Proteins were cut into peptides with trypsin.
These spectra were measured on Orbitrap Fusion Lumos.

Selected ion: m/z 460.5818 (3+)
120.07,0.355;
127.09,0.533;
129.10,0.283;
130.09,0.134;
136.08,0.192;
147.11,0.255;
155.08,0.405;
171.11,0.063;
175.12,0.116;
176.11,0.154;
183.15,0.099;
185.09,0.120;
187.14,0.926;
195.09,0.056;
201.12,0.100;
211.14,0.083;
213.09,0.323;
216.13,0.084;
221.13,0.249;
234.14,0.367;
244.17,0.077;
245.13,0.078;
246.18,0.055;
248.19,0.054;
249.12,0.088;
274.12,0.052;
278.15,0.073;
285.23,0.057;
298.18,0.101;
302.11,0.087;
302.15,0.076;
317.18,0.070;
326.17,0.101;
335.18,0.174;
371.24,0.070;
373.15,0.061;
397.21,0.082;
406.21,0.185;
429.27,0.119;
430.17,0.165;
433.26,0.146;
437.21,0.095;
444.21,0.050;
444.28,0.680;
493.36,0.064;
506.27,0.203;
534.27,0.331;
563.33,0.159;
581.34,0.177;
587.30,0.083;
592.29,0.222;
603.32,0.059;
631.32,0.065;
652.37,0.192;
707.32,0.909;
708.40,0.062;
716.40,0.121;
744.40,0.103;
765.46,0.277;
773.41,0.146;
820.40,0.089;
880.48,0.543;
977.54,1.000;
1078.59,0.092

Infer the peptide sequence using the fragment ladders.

The precursor at m/z 460.5818, charge 3+, has a neutral mass of 1378.724 Da.

The y ions, taken from the C-terminus, build up from water plus a proton (19.018):
y1 147.11: +128.09 = K
y2 234.14: +87.03 = S
y4 444.28: +210.14 = possibly L/I + P
y5 581.34: +137.06 = H
y6 652.37: +71.03 = A
y7 765.46: +113.09 = L/I
y8 880.48: +115.02 = D
y9 977.54: +97.06 = P
y10 1078.59: +101.05 = T
Spacing between the final y ion and MH+: 301.14 = a gap, left open

We read the b series from the N-terminus, starting from a proton (1.007):
b2 155.08: +154.07 = possibly G + P
b3 302.15: +147.07 = F

Together the steps give [154.07 Da]FTPDLAH[210.14 Da]SK, with each open stretch written as its mass. I and L are not distinguished.

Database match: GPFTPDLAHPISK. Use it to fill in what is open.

The gap of 154.07 is GP, calculated 154.074.
The gap of 210.14 is PI, calculated 210.137.
Its calculated mass is 1378.725 Da, and the precursor gives 1378.724.

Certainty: confident, 99%
Fragment assignments:
  127.09 a2
  129.10 y1-H2O
  130.09 y1-NH3
  147.11 y1
  155.08 b2
  216.13 y2-H2O
  234.14 y2
  298.18 int. PIS
  302.15 b3
  326.17 int. PDL
  397.21 int. PDLA
  437.21 int. DLAH
  444.28 y4
  534.27 int. PDLAH
  563.33 y5-H2O
  581.34 y5
  631.32 int. PDLAHP
  652.37 y6
  765.46 y7
  880.48 y8
  977.54 y9
  1078.59 y10